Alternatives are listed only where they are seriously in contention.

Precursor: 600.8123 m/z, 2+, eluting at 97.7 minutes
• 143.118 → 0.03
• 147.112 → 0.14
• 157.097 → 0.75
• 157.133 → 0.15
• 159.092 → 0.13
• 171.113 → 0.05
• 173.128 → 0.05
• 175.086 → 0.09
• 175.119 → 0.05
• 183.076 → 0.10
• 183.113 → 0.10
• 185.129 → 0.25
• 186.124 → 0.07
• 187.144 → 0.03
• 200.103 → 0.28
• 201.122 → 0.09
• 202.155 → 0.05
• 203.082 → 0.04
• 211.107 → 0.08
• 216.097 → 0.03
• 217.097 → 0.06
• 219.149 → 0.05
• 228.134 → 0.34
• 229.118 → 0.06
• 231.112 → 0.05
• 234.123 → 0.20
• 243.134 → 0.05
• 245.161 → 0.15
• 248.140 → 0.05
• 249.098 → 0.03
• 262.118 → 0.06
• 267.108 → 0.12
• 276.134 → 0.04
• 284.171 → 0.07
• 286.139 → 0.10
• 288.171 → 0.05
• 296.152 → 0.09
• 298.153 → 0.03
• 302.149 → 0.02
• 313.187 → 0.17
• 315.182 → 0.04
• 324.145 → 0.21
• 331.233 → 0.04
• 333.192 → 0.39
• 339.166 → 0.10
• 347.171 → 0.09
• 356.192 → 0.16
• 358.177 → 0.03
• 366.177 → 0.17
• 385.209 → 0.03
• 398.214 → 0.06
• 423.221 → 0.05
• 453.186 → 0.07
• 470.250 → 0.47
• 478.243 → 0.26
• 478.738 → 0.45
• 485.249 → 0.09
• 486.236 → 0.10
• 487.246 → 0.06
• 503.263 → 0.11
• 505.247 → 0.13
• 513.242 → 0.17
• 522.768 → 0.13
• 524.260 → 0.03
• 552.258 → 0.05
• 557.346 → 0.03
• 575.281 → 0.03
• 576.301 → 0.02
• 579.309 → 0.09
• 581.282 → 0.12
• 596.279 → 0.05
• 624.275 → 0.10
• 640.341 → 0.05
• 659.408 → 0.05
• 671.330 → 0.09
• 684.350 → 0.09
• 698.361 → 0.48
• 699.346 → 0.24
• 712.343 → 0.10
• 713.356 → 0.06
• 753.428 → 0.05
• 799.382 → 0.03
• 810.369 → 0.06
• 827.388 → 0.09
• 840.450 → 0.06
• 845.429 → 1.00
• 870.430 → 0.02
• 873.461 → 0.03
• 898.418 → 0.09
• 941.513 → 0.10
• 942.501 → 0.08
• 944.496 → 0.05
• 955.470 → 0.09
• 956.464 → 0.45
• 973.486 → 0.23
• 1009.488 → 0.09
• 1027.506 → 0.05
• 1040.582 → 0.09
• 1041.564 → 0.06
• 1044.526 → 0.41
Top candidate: (+43.01)-LAQFVEHWK
Estimated confidence: 0.80
Marked peaks: 147.112 = y1; 157.097 = b1; 159.092 = imm. W; 200.103 = int(AQ); 201.122 = int(VE-CO); 211.107 = int(VE-H2O); 228.134 = b2; 229.118 = int(VE); 248.140 = int(QF-CO); 249.098 = int(EH-H2O); 267.108 = int(EH); 276.134 = int(QF); 296.152 = int(HW-CO); 315.182 = y2-H2O; 324.145 = int(HW); 333.192 = y2; 339.166 = b3-NH3; 347.171 = int(AQF); 356.192 = b3; 366.177 = int(VEH); 423.221 = y6++; 453.186 = int(EHW); 470.250 = y3; 478.243 = y7-H2O++; 478.738 = y7-NH3++; 485.249 = b4-H2O; 486.236 = b4-NH3; 487.246 = y7++; 503.263 = b4; 513.242 = int(FVEH); 522.768 = y8++; 552.258 = int(VEHW); 581.282 = y4-H2O; 698.361 = y5; 713.356 = b6-H2O; 845.429 = y6; 955.470 = y7-H2O; 956.464 = y7-NH3; 973.486 = y7; 1027.506 = y8-NH3; 1044.526 = y8

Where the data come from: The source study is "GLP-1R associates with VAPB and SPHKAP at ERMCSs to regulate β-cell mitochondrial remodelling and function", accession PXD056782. The specimen is from Rattus norvegicus. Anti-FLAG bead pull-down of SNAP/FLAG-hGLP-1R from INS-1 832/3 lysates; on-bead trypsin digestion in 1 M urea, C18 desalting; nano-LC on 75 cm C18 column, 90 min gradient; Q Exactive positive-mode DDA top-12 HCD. Digestion of the proteins employed trypsin. The measurements used Q Exactive as the mass spectrometer and HCD for fragmentation.